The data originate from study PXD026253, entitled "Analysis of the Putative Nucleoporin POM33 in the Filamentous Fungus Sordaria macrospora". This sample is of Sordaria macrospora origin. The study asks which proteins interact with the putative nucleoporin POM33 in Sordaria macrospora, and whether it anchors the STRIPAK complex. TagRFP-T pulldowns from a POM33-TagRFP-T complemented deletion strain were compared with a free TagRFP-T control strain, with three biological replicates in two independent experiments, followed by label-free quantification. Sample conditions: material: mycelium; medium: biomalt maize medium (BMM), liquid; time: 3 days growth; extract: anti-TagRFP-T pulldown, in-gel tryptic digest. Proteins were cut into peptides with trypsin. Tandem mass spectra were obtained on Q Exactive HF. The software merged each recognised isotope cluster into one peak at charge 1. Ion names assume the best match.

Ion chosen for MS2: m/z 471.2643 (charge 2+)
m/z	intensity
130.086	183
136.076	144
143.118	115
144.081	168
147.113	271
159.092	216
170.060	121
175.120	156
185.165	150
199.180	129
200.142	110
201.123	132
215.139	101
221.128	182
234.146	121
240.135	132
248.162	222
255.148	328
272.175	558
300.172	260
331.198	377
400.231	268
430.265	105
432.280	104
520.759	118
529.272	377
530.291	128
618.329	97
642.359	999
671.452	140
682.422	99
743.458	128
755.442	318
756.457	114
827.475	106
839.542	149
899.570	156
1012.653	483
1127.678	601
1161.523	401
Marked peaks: y1 +R at 175.120 | y2 +P at 272.175 | y4 +GA at 400.231 | y5 +E at 529.272 | y6 +I at 642.359 | y7 +L at 755.442 | b2 +WL at 300.172 | y2-NH3 at 255.148 | imm W at 159.092
Peptide matches:
1. WLIEGAPR 99%
Modifications: none | Molecular formula: C44H68N12O11 | Precursor mass error: +1.1 ppm | Matched intensity: 38% | Source protein: Glycogen [starch] synthase (SMACR_06646, A0A8S8ZZL8) | Protein's organism: Sordaria macrospora | Precursor neutral mass: 940.514 Da